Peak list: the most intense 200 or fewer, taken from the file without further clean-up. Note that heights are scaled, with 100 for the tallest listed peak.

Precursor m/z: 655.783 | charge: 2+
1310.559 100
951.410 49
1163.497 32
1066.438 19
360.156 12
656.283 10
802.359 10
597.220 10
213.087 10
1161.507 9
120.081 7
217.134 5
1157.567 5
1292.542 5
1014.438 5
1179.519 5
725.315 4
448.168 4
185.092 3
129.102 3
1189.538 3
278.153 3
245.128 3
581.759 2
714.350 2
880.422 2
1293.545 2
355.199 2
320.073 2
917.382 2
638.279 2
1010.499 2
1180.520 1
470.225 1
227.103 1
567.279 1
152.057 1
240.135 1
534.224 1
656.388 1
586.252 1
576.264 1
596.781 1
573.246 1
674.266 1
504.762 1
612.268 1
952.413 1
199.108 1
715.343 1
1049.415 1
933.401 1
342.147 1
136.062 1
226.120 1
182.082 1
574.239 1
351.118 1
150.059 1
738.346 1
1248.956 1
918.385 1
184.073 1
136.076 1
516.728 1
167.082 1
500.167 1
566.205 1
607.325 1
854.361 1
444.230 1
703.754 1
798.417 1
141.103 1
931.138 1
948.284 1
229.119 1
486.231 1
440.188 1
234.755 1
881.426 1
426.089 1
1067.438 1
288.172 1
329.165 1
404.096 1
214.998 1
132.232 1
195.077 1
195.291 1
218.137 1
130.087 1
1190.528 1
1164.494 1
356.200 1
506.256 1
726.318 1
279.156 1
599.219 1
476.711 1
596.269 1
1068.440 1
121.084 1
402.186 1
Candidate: FPDPEKPCKM[Oxidation]C (confidence 99%)
Bond coverage: 8 of 10; Organism: Homo sapiens; Residues the ladder does not order: C8-M10
Peak assignments:
precursor 1310.559
y8 951.410
y10 1163.497
y9 1066.438
b3 360.156
y5 597.220
int PD 213.087
imm(F) 120.081
a2 217.134
y6 725.315
int PD-CO 185.092
b10 1189.538
b2 245.128
b6 714.350
int PEK 355.199
int DPEK 470.225
int PE 227.103
int PDPEK 567.279
b5 586.252
y10-H2O++ 573.246
y8 M+1 952.413
int PE-CO 199.108
y9-NH3 1049.415
y8-H2O 933.401
b3-H2O 342.147
y4 500.167
y7 854.361
y9 M+1 1067.438
int KPC 329.165
a2 M+1 218.137
y10 M+1 1164.494
int PEK M+1 356.200
y6 M+1 726.318
y9 M+2 1068.440
imm(F) M+1 121.084

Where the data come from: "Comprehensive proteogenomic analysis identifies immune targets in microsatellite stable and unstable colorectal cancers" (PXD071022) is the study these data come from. The sample under study is from Homo sapiens. Conditions of this sample: material: primary tumor tissue (large intestine); clinical group: colorectal adenocarcinoma; extract: HLA class I peptides (W6/32 immunoprecipitation). The samples were not digested with a protease. Instrument for these spectra: Orbitrap Ascend.